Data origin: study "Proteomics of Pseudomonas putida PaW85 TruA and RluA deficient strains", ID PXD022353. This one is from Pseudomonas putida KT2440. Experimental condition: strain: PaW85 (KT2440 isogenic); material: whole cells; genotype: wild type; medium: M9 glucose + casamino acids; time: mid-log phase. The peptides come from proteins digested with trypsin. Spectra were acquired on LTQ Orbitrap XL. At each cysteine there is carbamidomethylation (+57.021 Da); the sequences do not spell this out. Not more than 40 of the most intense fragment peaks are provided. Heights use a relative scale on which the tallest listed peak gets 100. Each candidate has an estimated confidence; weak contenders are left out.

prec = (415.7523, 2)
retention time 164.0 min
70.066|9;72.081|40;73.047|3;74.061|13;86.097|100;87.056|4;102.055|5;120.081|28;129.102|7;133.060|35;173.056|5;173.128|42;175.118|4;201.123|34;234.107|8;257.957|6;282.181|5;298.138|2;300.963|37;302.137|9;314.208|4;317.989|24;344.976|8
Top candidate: SLLVALTN (confidence 90%)
Share of listed intensity explained: 65%; Bonds covered: 4 of 7; Protein match: 4-hydroxy-tetrahydrodipicolinate synthase (PP_2036, Q88L99); Protein's organism: Pseudomonas putida; Observed mass: 829.490 Da; Stretches of unproven order: S1-L2, V4-L6
What each peak is:
m/z 72.081: imm(V)
m/z 74.061: imm(T)
m/z 86.097: imm(L/I)
m/z 87.056: imm(N)
m/z 133.060: y1
m/z 173.128: a2
m/z 201.123: b2
m/z 234.107: y2
m/z 314.208: b3